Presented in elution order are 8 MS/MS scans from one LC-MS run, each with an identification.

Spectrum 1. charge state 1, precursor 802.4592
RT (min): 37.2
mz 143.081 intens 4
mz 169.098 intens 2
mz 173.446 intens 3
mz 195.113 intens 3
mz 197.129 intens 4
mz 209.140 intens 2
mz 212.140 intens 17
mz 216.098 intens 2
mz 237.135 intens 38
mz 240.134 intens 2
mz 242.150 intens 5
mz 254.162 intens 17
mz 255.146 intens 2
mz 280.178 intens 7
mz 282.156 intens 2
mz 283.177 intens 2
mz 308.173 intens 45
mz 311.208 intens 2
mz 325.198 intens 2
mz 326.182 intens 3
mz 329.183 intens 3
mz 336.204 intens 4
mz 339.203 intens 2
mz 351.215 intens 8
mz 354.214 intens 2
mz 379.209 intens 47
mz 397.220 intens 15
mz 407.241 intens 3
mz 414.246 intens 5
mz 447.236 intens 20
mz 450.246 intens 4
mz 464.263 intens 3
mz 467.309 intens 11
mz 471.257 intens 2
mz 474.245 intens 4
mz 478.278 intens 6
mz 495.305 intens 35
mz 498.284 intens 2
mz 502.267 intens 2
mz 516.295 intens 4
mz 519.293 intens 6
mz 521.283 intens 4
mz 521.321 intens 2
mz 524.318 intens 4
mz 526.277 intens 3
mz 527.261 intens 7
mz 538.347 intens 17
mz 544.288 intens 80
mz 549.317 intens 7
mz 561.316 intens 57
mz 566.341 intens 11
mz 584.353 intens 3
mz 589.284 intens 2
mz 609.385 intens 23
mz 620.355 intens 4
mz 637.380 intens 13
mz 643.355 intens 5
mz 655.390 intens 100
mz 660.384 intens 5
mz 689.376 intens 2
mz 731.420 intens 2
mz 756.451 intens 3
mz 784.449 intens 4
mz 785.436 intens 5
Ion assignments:
y4 464.26
y5 +P 561.32
y6 +V 660.38
y7 +A 731.42
b2 +AA 143.08
b3 +V 242.15
b4 +P 339.20
b5 +R 495.31
b6 +A 566.34
b7 +A 637.38
y4-NH3 447.24
y5-NH3 544.29
y6-NH3 643.36
b5-NH3 478.28
b6-NH3 549.32
b7-NH3 620.36
a4 311.21
a5 467.31
a6 538.35
a7 609.39
parent-H2O 784.45
parent-NH3 785.44
internal-PRA 325.20
Peptide call: AAVPRAAF
ID confidence: 0.99
Precursor mass error: +2.7 ppm
Source protein: Endoplasmic reticulum resident protein 29 (ERP29, P30040)

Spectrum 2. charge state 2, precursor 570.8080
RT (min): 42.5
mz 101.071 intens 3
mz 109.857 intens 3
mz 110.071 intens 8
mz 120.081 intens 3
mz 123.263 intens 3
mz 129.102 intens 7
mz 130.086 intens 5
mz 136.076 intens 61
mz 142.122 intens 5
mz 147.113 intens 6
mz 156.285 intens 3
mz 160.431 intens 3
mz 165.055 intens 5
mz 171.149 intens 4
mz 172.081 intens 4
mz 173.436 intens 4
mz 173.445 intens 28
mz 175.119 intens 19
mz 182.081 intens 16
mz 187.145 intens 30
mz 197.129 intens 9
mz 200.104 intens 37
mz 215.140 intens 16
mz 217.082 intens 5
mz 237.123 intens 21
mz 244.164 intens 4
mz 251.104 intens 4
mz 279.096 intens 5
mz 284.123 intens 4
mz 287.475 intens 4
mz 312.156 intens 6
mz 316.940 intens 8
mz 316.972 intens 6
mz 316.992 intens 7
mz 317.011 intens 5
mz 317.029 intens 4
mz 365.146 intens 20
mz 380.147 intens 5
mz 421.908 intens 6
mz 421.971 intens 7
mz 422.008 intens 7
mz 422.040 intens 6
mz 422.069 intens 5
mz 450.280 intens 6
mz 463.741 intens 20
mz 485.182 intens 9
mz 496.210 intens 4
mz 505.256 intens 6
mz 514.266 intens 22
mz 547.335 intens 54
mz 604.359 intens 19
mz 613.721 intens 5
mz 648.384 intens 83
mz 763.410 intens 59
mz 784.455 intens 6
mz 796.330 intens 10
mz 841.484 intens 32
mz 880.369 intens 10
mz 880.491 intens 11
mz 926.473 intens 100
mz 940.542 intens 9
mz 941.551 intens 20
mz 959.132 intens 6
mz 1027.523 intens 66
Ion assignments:
y1 +R 175.12
y3 +FK 450.28
y4 +P 547.34
y5 +T 648.38
y6 +D 763.41
y7 +Y 926.47
y7 2+ 463.74
y8 +T 1027.52
y8 2+ 514.27
b2 +IT 215.14
y8-H2O 2+ 505.26
b2-H2O 197.13
a2 187.15
internal-DT 217.08
internal-YD-CO 251.10
internal-YD 279.10
internal-TYD 380.15
imm F 120.08
imm Y 136.08
Peptide call: ITYDTPFKR
ID confidence: 0.99
Precursor mass error: +3.4 ppm
Source protein: Galectin-8 (LGALS8, O00214)

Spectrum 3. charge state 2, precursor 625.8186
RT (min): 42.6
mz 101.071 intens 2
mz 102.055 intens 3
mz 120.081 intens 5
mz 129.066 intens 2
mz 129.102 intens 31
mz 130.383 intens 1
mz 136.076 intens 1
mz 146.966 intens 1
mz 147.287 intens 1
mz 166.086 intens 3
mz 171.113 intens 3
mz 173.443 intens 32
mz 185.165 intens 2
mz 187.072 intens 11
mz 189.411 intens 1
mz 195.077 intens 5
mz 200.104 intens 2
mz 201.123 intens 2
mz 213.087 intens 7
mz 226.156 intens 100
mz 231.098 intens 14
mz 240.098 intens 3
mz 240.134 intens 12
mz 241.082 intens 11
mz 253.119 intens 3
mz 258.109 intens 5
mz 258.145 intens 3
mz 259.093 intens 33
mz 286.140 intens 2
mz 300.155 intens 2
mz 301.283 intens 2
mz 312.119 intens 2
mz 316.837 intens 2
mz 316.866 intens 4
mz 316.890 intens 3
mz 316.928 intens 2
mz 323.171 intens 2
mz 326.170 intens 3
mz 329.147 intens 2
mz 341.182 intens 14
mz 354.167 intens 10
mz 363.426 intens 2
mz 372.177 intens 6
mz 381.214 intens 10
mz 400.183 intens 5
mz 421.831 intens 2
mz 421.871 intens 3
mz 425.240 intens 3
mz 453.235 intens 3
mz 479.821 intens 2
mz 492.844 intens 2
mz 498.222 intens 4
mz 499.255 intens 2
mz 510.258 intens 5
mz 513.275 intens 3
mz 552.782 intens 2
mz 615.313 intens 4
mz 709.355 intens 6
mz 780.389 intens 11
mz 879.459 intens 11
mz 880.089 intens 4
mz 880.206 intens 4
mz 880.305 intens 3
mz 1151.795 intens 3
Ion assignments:
y1 +F 166.09
y2 +S 253.12
y3 +K 381.21
y4 +E 510.26
y6 +AQ 709.36
y7 +A 780.39
y8 +V 879.46
b2 +EE 259.09
b3 +I 372.18
y10-NH3 2+ 552.78
b2-H2O 241.08
b3-H2O 354.17
b4-H2O 453.24
a1 102.06
a2 231.10
internal-AQE 329.15
internal-AAQE 400.18
imm Q 101.07
imm F 120.08
Peptide call: EEIVAAQEKSF
ID confidence: 0.99
Precursor mass error: +2.9 ppm
Source protein: Transformation/transcription domain-associated protein (TRRAP, Q9Y4A5)

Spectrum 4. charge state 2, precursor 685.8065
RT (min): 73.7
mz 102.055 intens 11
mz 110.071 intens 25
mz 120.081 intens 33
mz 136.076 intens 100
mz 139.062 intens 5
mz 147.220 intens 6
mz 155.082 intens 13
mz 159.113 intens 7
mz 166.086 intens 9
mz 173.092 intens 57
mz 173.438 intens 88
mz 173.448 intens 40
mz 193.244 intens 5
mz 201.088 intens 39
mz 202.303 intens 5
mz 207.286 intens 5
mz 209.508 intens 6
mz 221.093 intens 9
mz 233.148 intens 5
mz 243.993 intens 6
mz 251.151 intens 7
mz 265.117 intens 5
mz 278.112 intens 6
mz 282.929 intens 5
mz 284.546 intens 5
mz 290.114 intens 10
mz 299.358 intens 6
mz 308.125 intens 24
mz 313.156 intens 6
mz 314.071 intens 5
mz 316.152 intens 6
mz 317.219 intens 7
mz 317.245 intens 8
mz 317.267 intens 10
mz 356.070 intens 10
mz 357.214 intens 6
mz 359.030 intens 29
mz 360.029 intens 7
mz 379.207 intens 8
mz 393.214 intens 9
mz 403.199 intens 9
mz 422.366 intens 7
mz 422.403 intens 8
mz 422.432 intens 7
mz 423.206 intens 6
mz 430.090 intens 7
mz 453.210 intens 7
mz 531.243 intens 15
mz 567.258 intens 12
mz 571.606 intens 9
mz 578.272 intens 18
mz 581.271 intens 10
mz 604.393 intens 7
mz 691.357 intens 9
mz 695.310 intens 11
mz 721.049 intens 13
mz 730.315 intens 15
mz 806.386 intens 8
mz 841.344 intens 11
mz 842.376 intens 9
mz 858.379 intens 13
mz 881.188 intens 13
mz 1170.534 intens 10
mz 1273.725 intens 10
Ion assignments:
y1 +F 166.09
y2 +F 313.16
y4 +HQ 578.27
y5 +L 691.36
y6 +D 806.39
y9 +YNS 1170.53
b2 +AE 201.09
y3-H2O 423.21
a2 173.09
internal-SDL 316.15
internal-SDLH 453.21
imm E 102.06
imm H 110.07
imm F 120.08
imm Y 136.08
Peptide call: AEYNSDLHQFF
ID confidence: 0.99
Precursor mass error: +3.3 ppm
Source protein: Mitotic checkpoint serine/threonine-protein kinase BUB1 (BUB1, O43683)

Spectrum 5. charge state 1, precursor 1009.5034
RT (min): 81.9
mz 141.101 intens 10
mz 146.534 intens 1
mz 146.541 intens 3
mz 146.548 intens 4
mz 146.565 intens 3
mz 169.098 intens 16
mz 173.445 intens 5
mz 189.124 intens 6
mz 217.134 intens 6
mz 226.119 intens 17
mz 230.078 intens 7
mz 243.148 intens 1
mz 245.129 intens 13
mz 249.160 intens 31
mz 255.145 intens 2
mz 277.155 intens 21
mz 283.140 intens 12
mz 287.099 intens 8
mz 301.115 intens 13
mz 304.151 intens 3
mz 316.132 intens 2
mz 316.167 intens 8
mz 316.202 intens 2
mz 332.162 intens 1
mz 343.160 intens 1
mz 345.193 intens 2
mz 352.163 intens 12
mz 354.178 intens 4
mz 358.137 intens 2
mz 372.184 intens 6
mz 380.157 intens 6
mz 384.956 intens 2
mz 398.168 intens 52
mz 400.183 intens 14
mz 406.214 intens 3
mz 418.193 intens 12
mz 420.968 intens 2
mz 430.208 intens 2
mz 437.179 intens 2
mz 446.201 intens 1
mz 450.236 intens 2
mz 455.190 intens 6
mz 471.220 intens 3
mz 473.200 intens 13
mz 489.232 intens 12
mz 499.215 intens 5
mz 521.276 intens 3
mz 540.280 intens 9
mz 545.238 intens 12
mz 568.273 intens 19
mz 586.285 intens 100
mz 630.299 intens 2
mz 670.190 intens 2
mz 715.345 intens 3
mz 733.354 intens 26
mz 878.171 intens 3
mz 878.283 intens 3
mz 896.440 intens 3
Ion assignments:
y2 +GL 189.12
y3 +D 304.15
y5 +GG 418.19
y6 +A 489.23
y7 +P 586.29
y8 +F 733.35
b2 +YI 277.16
b4 +FP 521.28
y4-H2O 343.16
y5-H2O 400.18
y6-H2O 471.22
y7-H2O 568.27
y8-H2O 715.35
a2 249.16
internal-PA-CO 141.10
internal-PA 169.10
internal-FP-CO 217.13
internal-PAG 226.12
internal-GGD 230.08
internal-FP 245.13
internal-PAGG 283.14
internal-GGDG 287.10
internal-AGGD 301.12
internal-FPA 316.17
internal-PAGGD 398.17
internal-PAGGDG 455.19
Peptide call: YIFPAGGDGL
ID confidence: 0.99
Precursor mass error: +4.4 ppm
Source protein: Exosome RNA helicase MTR4 (MTREX, P42285)

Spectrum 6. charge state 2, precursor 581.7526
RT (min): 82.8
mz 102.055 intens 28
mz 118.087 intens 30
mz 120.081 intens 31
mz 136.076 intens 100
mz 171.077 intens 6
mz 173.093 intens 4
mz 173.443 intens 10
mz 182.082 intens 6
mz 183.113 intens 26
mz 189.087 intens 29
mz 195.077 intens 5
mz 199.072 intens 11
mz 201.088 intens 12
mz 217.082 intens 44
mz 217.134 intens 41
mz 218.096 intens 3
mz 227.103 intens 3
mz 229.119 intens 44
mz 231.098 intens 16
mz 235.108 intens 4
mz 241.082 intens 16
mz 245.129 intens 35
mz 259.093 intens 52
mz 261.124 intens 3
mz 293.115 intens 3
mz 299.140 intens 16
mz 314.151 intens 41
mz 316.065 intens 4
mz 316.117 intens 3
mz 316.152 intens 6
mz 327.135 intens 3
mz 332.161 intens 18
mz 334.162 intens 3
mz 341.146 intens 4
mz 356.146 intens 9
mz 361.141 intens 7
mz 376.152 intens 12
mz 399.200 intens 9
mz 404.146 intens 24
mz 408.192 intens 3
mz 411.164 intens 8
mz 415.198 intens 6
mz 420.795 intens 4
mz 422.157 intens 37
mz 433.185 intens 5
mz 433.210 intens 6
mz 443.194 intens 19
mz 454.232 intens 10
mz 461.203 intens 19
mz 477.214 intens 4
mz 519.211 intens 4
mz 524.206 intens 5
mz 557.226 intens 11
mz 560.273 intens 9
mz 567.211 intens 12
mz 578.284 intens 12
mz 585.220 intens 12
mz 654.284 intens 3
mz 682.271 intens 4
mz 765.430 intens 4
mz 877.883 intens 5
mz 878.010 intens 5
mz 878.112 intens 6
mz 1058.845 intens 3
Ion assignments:
y1 +V 118.09
y3 +SE 334.16
y5 +PF 578.28
b2 +EE 259.09
b3 +Y 422.16
b4 +Y 585.22
b5 +P 682.27
y2-H2O 229.12
y3-H2O 316.15
y5-H2O 560.27
b2-H2O 241.08
b3-H2O 404.15
b4-H2O 567.21
a1 102.06
a2 231.10
a4 557.23
internal-SE-CO 189.09
internal-SE-H2O 199.07
internal-SE 217.08
internal-PF-CO 217.13
internal-FS 235.11
internal-PF 245.13
internal-YP 261.12
internal-EY 293.12
internal-YY-CO 299.14
internal-PFS-H2O 314.15
internal-YY 327.14
internal-PFS 332.16
internal-YPF 408.19
internal-PFSE 461.20
imm F 120.08
imm Y 136.08
Peptide call: EEYYPFSEV
ID confidence: 0.99
Precursor mass error: +3.5 ppm
Source protein: Protein TEX261 (TEX261, Q6UWH6)

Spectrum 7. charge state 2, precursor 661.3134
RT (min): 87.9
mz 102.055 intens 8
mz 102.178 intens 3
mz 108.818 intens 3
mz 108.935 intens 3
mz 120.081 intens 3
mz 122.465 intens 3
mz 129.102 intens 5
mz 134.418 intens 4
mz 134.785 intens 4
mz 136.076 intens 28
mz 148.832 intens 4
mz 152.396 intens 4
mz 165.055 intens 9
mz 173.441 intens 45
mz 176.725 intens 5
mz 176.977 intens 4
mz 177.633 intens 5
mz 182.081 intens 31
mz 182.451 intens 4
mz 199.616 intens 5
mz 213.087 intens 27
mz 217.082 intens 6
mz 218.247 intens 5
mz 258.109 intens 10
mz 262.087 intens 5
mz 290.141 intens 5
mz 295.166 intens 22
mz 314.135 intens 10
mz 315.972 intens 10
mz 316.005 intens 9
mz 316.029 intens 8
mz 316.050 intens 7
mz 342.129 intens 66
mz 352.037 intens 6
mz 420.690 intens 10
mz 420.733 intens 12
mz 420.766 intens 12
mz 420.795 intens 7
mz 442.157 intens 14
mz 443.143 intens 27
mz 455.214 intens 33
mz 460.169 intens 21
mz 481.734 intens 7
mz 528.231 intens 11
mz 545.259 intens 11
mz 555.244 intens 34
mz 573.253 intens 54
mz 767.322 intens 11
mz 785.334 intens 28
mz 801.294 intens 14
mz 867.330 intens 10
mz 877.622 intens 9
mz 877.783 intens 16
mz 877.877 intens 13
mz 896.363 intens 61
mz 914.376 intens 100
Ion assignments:
y1 +Y 182.08
y2 +L 295.17
b2 +QE 258.11
b4 +SD 460.17
b5 +L 573.25
b7 +PD 785.33
b8 +E 914.38
b4-H2O 442.16
b4-NH3 443.14
b5-H2O 555.24
b7-H2O 767.32
b8-H2O 896.36
a5 545.26
internal-PD 213.09
internal-ES 217.08
internal-PDE 342.13
internal-LPDE 455.21
imm E 102.06
imm Y 136.08
Peptide call: QESDLPDELLY
ID confidence: 0.99
Precursor mass error: +2.8 ppm
Source protein: LanC-like protein 2 (LANCL2, Q9NS86)

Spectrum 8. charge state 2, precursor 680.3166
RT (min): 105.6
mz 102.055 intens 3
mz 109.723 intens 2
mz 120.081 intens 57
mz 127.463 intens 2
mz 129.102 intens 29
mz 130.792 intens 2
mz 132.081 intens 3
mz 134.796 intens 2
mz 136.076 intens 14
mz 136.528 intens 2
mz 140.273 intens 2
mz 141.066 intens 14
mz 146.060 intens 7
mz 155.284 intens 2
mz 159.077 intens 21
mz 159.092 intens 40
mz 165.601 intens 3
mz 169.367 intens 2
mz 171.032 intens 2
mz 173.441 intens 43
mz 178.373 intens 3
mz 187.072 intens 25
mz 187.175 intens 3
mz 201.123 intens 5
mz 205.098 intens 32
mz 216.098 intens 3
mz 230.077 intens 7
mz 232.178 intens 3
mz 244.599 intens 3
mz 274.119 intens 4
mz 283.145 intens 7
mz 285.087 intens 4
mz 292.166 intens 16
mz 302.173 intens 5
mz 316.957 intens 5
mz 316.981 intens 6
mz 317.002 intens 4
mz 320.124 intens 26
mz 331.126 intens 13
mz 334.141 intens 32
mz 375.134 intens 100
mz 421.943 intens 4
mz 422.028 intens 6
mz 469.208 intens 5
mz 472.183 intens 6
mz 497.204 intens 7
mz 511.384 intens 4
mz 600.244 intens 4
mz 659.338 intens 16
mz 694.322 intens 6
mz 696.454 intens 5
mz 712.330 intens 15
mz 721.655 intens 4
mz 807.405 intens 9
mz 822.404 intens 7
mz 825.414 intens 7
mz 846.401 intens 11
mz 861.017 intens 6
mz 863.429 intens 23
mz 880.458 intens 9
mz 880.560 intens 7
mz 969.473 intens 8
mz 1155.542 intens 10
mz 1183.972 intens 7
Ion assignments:
y1 +W 205.10
y2 +D 320.12
y7 863.43
b2 +GE 187.07
b3 +F 334.14
b4 +Y 497.20
b6 +KS 712.33
b7 +L 825.41
b10 +TND 1155.54
y7-NH3 846.40
b6-H2O 694.32
b7-H2O 807.41
a2 159.08
a4 469.21
internal-SL 201.12
internal-TN 216.10
internal-ND 230.08
internal-YK 292.17
internal-SLT 302.17
internal-TND 331.13
imm E 102.06
imm F 120.08
imm Y 136.08
imm W 159.09
Peptide call: GEFYKSLTNDW
ID confidence: 0.99
Precursor mass error: +3.2 ppm

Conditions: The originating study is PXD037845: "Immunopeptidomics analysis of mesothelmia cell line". The sample originates from Homo sapiens. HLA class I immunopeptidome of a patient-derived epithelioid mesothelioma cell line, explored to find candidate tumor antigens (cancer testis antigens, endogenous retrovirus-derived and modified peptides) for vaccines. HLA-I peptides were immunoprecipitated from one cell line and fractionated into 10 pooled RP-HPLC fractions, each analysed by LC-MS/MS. The workflow contained no protease digestion step. Recorded on Orbitrap Fusion.